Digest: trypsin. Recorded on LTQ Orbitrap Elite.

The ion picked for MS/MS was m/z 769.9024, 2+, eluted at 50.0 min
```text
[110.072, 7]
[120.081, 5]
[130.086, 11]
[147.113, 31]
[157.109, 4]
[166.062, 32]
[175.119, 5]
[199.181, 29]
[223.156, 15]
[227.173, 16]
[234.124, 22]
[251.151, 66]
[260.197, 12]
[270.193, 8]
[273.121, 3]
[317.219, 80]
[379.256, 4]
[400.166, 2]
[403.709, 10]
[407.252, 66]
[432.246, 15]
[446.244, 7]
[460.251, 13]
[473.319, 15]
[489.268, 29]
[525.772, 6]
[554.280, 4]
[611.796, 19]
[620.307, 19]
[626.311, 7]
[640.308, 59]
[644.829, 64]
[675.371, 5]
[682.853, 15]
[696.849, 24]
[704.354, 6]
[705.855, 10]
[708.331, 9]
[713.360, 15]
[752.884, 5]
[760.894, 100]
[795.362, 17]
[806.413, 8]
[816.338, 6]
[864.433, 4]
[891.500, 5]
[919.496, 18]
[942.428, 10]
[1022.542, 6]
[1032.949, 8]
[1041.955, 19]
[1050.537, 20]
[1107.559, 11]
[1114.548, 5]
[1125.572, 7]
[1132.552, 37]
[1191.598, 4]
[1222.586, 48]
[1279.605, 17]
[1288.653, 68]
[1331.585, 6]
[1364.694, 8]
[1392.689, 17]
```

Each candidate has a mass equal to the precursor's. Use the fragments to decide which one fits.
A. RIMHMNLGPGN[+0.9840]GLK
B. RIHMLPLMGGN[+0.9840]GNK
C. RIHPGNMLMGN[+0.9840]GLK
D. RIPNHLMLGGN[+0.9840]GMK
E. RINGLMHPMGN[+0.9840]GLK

C
Matched b and y ion counts: 16 for A, 6 for B, 25 for C, 4 for D and 19 for E.

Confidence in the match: secure, 99%
Peak annotations:
- Imm-H, 110.072
- y1-NH3, 130.086
- y1, 147.113
- internal IH-CO, 223.156
- internal IH, 251.151
- y2, 260.197
- b2, 270.193
- y3, 317.219
- a3, 379.256
- internal PGNM, 400.166
- b7²⁺, 403.709
- b3, 407.252
- y4, 432.246
- b8²⁺, 460.251
- y5, 489.268
- b9²⁺, 525.772
- b10²⁺, 554.280
- b11²⁺, 611.796
- y6, 620.307
- b12²⁺, 640.308
- b6, 675.371
- b13²⁺, 696.849
- parent-H2O²⁺, 760.894
- b7, 806.413
- y8, 864.433
- a8, 891.500
- b8, 919.496
- a9, 1022.542
- b9, 1050.537
- b10, 1107.559
- y11, 1132.552
- b11, 1222.586
- b12, 1279.605
- a13, 1364.694
- b13, 1392.689